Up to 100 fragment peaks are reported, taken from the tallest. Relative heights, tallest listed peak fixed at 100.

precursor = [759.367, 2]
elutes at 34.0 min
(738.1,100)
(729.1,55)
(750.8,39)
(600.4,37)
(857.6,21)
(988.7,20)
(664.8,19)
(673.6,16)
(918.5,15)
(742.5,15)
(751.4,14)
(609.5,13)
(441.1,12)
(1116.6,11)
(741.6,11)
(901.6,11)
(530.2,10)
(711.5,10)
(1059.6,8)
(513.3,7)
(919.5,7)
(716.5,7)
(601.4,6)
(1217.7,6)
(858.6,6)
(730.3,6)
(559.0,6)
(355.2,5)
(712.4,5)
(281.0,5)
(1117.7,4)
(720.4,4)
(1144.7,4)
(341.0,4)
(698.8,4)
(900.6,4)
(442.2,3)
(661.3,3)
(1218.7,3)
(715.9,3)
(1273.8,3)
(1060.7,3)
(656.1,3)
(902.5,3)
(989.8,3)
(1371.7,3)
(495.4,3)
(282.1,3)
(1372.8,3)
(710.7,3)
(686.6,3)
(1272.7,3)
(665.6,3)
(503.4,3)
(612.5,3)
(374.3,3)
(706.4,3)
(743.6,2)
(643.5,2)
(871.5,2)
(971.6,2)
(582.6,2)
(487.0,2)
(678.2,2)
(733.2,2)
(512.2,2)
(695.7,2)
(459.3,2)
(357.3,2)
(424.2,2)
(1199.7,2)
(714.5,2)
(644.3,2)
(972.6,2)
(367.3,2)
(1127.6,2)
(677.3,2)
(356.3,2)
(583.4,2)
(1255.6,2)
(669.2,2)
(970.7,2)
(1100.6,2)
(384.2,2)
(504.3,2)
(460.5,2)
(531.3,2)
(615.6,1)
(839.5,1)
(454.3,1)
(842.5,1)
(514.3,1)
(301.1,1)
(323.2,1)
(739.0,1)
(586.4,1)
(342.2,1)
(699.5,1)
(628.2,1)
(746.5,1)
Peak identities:
503.4  y4
600.4  y5 +P
857.6  y7 +KE
988.7  y8 +M
1059.6  y9 +A
1116.6  y10 +G
559.0  y10^2
1217.7  y11 +T
609.5  y11^2
673.6  y12^2 +Q
459.3  b4
530.2  b5 +A
661.3  b6 +M
918.5  b8 +KE
1272.7  b11 +PEQ
1371.7  b12 +V
357.3  y3-NH3
711.5  y6-H2O
971.6  y8-NH3
1199.7  y11-H2O
441.1  b4-H2O
512.2  b5-H2O
513.3  b5-NH3
901.6  b8-NH3
750.8  p-H2O^2
514.3  b5-NH3 M+1
531.3  b5 M+1
601.4  y5 M+1
858.6  y7 M+1
902.5  b8-NH3 M+1
919.5  b8 M+1
989.8  y8 M+1
1060.7  y9 M+1
1117.7  y10 M+1
1218.7  y11 M+1
1372.8  b12 M+1
Putative peptide: (+43.01)-EQTGAMKEPEQVK [85%] / anything else [15%]
PTMs: carbamylation on the N-terminus; Chemical formula: C62H104N18O24S; Monoisotopic mass: 1516.7192 Da; Cleavages seen: 10 of 12; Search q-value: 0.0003; Source protein: Cell wall-associated protease (wprA, P54423); Position in protein: 46-58; Order taken from the database: K7-E8, E10-Q11

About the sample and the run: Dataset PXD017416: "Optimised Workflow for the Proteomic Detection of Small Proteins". Taxonomy: Bacillus subtilis subsp. subtilis str. 168. Sample details: strain: 168 trp+; material: cells; extract: Lys-C digest; method: LTQ Orbitrap Elite, CID. Peptides were fragmented with CID. The fragment scans are low resolution (about ±0.5 m/z).